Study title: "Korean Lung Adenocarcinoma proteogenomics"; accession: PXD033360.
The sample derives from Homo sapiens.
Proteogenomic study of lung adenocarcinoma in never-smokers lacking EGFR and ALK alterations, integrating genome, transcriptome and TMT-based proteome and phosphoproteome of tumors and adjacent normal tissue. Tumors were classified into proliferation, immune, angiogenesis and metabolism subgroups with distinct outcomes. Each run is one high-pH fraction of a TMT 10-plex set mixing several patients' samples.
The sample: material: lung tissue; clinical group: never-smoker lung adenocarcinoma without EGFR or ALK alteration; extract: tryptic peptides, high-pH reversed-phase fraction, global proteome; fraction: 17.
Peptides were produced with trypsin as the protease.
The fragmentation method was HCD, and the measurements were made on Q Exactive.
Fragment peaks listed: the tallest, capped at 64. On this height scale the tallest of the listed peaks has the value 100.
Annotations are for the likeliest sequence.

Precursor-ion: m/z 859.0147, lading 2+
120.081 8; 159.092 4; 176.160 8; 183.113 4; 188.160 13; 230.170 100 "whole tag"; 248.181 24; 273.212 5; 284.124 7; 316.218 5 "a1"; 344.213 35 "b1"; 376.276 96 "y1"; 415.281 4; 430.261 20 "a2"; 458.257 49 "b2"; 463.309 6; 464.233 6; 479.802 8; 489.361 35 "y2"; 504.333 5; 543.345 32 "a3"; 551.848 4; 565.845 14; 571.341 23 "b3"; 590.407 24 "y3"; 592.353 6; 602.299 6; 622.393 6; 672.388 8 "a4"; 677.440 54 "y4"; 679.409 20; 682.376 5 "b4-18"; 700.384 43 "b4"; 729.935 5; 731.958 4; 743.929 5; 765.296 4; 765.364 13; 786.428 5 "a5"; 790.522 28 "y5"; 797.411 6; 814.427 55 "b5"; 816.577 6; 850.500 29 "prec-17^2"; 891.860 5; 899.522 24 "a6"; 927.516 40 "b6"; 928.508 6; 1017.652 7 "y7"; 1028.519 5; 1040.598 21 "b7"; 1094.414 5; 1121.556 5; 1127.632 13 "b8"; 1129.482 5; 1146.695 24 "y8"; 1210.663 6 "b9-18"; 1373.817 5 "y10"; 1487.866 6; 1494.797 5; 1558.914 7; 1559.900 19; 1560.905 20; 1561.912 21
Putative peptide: [+229.1629]-NNIENLISTLK[+229.1629]
Confidence: 99%
Chemical formula: C70[13C]8H135N17[15N]2O23
Calculated monoisotopic mass: 1716.0187 Da
Intensity explained: 72%
Backbone bonds with an ion: 10 of 10
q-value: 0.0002
Protein: Dystonin (DST, Q03001)
Protein's organism: Homo sapiens
Precursor neutral mass: 1716.015 Da
Residues whose order the peaks leave open: none